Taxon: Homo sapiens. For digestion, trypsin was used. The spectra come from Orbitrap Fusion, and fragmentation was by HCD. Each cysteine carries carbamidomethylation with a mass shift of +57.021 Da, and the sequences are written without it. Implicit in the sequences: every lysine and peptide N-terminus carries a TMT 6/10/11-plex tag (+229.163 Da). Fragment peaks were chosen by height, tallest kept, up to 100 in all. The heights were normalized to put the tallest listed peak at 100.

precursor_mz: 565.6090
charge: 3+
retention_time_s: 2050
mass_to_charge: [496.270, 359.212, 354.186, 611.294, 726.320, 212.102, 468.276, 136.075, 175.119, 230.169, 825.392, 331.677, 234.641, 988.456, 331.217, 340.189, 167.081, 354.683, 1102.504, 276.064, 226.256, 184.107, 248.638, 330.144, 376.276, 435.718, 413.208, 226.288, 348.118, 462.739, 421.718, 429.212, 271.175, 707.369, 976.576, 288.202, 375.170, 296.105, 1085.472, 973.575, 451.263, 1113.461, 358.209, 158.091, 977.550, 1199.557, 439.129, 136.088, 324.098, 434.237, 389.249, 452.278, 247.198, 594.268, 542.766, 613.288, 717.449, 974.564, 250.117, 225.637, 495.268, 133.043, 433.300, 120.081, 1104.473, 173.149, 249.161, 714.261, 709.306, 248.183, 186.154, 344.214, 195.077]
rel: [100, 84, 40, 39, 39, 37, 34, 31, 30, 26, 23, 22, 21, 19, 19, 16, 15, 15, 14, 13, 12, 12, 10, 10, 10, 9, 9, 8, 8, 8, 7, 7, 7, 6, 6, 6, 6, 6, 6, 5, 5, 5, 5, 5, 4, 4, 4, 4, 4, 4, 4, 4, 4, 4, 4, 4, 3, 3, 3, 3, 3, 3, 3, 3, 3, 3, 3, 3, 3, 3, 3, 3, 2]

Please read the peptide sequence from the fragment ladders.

The neutral mass is 1693.805 Da for the 3+ precursor at m/z 565.6090.

Start at 19.018 (water plus a proton) and follow the y series from the C-terminus:
y1 175.119: +156.101 = R
y2 288.202: +113.083 = L/I
y3 451.263: +163.061 = Y
y4 611.294: +160.031 = C(+57.02)
y5 726.320: +115.026 = D
y6 825.392: +99.072 = V
y7 988.456: +163.064 = Y
y8 1102.504: +114.048 = N
y9 1199.557: +97.053 = P
From: last y ion; to: whole peptide (MH+); difference: 495.26 = possibly E + H, after taking off the terminal +229.16

The b-ion series, read from the N-terminus, with a start of 1.007 (one proton):
b1 359.212: +358.205 = E with the terminal +229.16
b2 496.270: +137.058 = H
b4 707.369: +211.099 = possibly N + P

Calculated mass 1693.809 Da; matched peptide EHPNYVDCYLR. The mass differences alone cannot distinguish L from I.

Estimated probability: 99%
Marked peaks: 175.119 y1; 288.202 y2; 451.263 y3; 611.294 y4; 726.320 y5; 825.392 y6; 988.456 y7; 1102.504 y8; 1199.557 y9; 359.212 b1; 496.270 b2; 248.638 b2++; 707.369 b4; 354.186 b4++; 435.718 b5++; 542.766 b7++; 158.091 y1-NH3; 271.175 y2-NH3; 434.237 y3-NH3; 594.268 y4-NH3; 709.306 y5-NH3; 1085.472 y8-NH3; 331.217 a1; 468.276 a2; 184.107 int PN-CO; 212.102 int PN; 276.064 int DC; 296.105 int CY-CO; 324.098 int CY; 439.129 int DCY; 133.043 imm. C(cam); 136.075 imm. Y; 230.169 tag ion